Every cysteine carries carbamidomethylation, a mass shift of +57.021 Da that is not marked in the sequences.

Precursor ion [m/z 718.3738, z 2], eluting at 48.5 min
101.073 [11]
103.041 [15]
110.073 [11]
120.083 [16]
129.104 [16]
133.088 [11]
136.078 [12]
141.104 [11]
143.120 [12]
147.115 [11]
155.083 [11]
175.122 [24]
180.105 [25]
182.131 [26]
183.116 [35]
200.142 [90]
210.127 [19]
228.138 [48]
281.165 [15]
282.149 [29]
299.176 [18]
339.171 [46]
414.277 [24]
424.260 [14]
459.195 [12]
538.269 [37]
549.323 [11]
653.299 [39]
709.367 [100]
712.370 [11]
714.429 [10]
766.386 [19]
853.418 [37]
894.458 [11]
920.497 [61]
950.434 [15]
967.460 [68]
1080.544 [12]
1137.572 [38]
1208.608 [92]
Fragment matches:
101.073 a1+
120.083 imm F
175.122 y1+
200.142 a2+
210.127 b2-H2O+
228.138 b2+
281.165 b3-H2O+
282.149 b3-NH3+
299.176 b3+
339.171 b4-NH3+
538.269 y4+
653.299 y5+
709.367 precursor-H2O++
766.386 y6+
853.418 y7+
950.434 y8-NH3+
967.460 y8+
1080.544 y9+
1137.572 y10+
1208.608 y11+
Sequence: QVAGLNSIDSFER
P(correct): 0.99
Modified residues: none
Chemical formula: C61H98N18O22
Theoretical neutral mass: 1434.7103 Da
Precursor mass error: +15.8 ppm
Share of listed intensity explained: 69%
Cleavages seen: 9 of 12
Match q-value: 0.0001
Taxon: Brochothrix thermosphacta
Observed mass: 1434.733 Da

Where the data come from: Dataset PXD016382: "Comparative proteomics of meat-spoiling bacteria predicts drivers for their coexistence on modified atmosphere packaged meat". The sample was digested using trypsin. Acquisition: HCD on Q Exactive HF-X.